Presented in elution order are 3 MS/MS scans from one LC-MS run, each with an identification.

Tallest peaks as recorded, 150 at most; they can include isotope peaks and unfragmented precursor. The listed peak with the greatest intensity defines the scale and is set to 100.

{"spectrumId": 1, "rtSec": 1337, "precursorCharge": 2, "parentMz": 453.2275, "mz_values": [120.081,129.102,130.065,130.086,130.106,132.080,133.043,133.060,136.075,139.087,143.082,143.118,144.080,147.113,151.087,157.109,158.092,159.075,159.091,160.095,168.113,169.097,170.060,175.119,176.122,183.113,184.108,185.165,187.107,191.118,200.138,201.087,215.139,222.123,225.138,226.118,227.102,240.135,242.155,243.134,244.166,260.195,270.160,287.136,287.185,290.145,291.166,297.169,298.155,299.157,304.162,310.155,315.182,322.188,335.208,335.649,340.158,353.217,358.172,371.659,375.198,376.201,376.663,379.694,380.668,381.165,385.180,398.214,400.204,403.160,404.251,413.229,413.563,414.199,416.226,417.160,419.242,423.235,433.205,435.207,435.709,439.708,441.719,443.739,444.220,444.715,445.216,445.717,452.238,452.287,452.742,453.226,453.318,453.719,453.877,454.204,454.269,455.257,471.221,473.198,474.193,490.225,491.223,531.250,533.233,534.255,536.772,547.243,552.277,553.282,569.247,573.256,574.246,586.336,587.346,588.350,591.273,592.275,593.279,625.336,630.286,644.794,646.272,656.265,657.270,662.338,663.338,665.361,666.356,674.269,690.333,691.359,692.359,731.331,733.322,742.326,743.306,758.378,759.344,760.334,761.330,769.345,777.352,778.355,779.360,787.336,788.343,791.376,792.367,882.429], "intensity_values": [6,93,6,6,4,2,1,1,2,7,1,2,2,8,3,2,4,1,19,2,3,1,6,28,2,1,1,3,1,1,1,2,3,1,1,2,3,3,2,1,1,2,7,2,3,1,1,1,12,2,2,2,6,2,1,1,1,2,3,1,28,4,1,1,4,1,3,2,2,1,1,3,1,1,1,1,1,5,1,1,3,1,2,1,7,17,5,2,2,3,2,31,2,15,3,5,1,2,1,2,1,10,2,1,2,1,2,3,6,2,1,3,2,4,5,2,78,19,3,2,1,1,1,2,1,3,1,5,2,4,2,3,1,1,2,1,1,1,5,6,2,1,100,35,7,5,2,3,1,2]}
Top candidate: KWTDAER
Chance of being right: 0.99
Other contenders: nothing close
Matched intensity: 56%; Specificity: one end was not made by the enzyme
Assigned peaks: 777.352 [y6], 591.273 [y5], 778.355 [y6 isotope], 453.226 [p++], 175.119 [y1], 375.198 [y3], 159.091 [immonium W], 592.275 [y5 isotope], 444.715 [p-NH3++], 298.155 [b2-NH3], 490.225 [y4], 779.360 [y6 2nd isotope], 444.220 [p-H2O++], 315.182 [b2], 445.216 [p-NH3++ isotope], 759.344 [y6-H2O], 376.201 [y3 isotope], 380.668 [y6-NH3++], 158.092 [y1-NH3], 593.279 [y5 2nd isotope], 287.185 [a2], 358.172 [y3-NH3], 287.136 [y2-NH3], 299.157 [b2-NH3 isotope], 574.246 [y5-NH3], 201.087 [int. AE], 176.122 [y1 isotope], 473.198 [y4-NH3], 445.717 [p-NH3++ 2nd isotope], 398.214 [b3-H2O], 160.095 [immonium W isotope], 157.109 [y1-H2O], 304.162 [y2], 297.169 [b2-H2O], 731.331 [b6], 531.250 [b4], 417.160 [int. TDAE], 416.226 [b3], 403.160 [int. WTD]

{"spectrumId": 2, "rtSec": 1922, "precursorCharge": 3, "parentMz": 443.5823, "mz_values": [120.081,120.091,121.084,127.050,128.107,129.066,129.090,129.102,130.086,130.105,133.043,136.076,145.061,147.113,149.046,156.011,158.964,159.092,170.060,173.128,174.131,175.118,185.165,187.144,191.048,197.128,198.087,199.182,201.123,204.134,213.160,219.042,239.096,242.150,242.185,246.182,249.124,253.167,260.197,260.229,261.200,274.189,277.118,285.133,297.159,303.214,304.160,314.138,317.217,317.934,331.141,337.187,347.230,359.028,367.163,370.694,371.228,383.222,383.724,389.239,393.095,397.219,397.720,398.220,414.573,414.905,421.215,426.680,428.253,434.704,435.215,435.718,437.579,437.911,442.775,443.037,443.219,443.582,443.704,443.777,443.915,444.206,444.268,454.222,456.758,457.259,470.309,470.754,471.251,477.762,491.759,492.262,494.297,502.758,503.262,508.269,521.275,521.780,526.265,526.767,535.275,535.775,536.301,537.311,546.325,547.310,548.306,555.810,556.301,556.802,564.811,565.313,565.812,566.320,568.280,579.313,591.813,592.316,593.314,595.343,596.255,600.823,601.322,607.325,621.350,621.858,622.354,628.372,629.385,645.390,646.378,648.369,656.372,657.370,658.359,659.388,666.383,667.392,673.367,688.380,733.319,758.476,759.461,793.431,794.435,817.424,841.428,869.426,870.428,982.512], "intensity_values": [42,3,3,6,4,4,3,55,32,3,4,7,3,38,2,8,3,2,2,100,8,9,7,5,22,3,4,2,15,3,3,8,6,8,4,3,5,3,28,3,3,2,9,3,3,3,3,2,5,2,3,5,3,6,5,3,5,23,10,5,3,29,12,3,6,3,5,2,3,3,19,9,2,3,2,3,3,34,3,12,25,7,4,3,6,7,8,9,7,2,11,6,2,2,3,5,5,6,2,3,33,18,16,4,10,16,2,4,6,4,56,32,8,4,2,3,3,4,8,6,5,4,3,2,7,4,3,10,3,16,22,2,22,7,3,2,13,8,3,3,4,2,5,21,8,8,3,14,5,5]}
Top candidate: SIIRGEHFELK
Chance of being right: 0.99
Other contenders: nothing close
Matched intensity: 57%; Specificity: one end was not made by the enzyme
Assigned peaks: 173.128 [a2], 564.811 [y9++], 129.102 [y1-H2O], 120.081 [immonium F], 147.113 [y1], 443.582 [p+++], 535.275 [b9++], 130.086 [y1-NH3], 565.313 [y9++ isotope], 397.219 [b7++], 260.197 [y2], 443.915 [p+++ isotope], 656.372 [b6], 793.431 [b7], 535.775 [b9++ isotope], 201.123 [b2], 397.720 [b7++ isotope], 277.118 [int. FE], 470.754 [b8++], 470.309 [b4], 794.435 [b7 isotope], 565.812 [y9++ 2nd isotope], 174.131 [a2 isotope], 471.251 [b8++ isotope], 657.370 [b6 isotope], 621.350 [y10++], 556.301 [y9-NH3++], 414.573 [y10+++], 371.228 [y3-H2O], 337.187 [y5++], 421.215 [y7-H2O++], 249.124 [int. FE-CO], 508.269 [y8++], 389.239 [y3], 242.185 [y2-H2O], 555.810 [y9-H2O++], 556.802 [y9-NH3++ isotope], 261.200 [y2 isotope], 414.905 [y10+++ isotope], 121.084 [immonium F isotope], 285.133 [int. HF], 673.367 [y5], 526.767 [b9-NH3++], 437.911 [p-NH3+++], 130.105 [y1-H2O isotope], 398.220 [b7++ 2nd isotope], 591.813 [b10++], 437.579 [p-H2O+++], 526.265 [b9-H2O++]

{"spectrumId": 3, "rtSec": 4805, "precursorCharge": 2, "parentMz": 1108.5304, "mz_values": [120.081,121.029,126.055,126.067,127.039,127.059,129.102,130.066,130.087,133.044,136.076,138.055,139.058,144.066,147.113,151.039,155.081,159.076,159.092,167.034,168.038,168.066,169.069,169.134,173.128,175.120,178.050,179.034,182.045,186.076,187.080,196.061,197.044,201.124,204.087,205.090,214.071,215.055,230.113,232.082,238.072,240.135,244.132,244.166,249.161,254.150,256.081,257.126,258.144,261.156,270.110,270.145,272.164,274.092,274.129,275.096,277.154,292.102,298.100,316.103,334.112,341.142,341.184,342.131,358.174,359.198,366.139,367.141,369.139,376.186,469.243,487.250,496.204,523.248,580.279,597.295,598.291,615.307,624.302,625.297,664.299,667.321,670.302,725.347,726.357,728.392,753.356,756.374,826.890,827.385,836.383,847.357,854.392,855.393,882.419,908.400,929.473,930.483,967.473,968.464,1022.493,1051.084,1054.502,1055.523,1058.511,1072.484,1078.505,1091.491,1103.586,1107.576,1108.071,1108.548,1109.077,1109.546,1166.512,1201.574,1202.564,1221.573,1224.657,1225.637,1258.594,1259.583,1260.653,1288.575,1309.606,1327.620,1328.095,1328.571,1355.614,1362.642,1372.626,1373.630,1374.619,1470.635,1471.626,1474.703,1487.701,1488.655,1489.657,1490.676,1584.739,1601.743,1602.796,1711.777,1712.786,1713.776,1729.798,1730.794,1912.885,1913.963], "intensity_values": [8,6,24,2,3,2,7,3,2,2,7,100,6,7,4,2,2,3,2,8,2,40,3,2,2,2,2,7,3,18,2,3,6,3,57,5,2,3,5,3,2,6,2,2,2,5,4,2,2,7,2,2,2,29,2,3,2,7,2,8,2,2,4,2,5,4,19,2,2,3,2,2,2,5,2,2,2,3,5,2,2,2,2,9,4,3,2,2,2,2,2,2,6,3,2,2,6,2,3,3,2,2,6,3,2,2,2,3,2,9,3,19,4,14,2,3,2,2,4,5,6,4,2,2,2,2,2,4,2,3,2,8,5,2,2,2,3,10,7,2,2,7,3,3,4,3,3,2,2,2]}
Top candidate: ASVTQQLDN(+0.98)GFSLETTFDNK
Chance of being right: 0.90
Other contenders: nothing close
Matched intensity: 22%
Assigned peaks: 1488.655 [y13], 725.347 [y6], 120.081 [immonium F], 1373.630 [y12], 129.102 [y1-H2O], 261.156 [y2], 1489.657 [y13 isotope], 1601.743 [y14], 1054.502 [y9], 1258.594 [y11], 240.135 [b3-H2O], 854.392 [y7], 624.302 [y5], 358.174 [y3-H2O], 523.248 [y4], 359.198 [b4], 147.113 [y1], 341.184 [b4-H2O], 1712.786 [y15-H2O isotope], 967.473 [y8], 1711.777 [y15-H2O], 376.186 [y3], 855.393 [y7 isotope], 615.307 [b6], 1362.642 [b13], 1201.574 [y10], 728.392 [b7], 1713.776 [y15-H2O 2nd isotope], 159.076 [b2], 1729.798 [y15], 1470.635 [y13-H2O], 1471.626 [y13-H2O isotope], 130.087 [y1-NH3], 597.295 [b6-H2O], 1355.614 [y12-H2O], 244.132 [y2-NH3], 487.250 [b5], 469.243 [b5-H2O], 598.291 [b6-NH3], 836.383 [y7-H2O], 1730.794 [y15 isotope], 258.144 [b3]

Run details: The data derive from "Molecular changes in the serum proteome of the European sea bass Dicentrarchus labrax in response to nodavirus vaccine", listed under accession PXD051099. Organism of origin: Dicentrarchus labrax. Proteins were proteolysed with trypsin. Instrument for these spectra: Orbitrap Exploris 480.